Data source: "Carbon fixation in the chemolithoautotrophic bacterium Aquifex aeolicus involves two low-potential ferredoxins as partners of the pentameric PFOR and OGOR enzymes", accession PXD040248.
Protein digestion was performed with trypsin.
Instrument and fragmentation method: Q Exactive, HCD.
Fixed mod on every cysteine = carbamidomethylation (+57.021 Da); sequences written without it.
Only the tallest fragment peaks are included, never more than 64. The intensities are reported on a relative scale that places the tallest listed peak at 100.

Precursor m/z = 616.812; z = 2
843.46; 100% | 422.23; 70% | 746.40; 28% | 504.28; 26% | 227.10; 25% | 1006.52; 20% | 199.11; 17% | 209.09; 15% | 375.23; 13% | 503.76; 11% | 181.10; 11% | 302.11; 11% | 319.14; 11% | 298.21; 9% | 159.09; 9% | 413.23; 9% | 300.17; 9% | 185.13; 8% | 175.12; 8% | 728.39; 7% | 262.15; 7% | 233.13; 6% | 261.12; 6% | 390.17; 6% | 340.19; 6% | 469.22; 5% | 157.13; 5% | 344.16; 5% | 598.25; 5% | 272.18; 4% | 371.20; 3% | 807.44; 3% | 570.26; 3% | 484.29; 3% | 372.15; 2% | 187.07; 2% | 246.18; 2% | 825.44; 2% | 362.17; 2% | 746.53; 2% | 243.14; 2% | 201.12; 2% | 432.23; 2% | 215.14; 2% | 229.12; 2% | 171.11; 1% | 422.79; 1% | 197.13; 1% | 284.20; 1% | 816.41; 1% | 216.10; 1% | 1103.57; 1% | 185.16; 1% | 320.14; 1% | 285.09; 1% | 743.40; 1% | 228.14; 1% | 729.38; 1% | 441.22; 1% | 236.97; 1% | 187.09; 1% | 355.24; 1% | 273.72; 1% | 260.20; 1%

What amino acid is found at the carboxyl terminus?
Arginine (R)

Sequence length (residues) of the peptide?
Residue count: 10.

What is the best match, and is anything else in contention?
EPYPELELSR
P(correct): 0.99

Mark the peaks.
y(1) = 175.12, a(2) = 199.11, internal LS = 201.12, b(2)-H2O = 209.09, internal EL-CO = 215.14, b(2) = 227.10, internal PY-CO = 233.13, internal EL = 243.14, internal PY = 261.12, y(2) = 262.15, internal PEL = 340.19, a(3) = 362.17, b(3)-H2O = 372.15, y(3) = 375.23, b(3) = 390.17, y(7)-H2O++ = 413.23, y(7)++ = 422.23, y(8)++ = 503.76, y(4) = 504.28, b(5)-H2O = 598.25, y(6)-H2O = 728.39, y(6)-NH3 = 729.38, y(6) = 746.40, y(7)-H2O = 825.44, y(7) = 843.46, y(8) = 1006.52, y(9) = 1103.57

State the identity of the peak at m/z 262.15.
The peak at m/z 262.15 comes from y(2), that is, the last 2 residues (SR), charge 1+.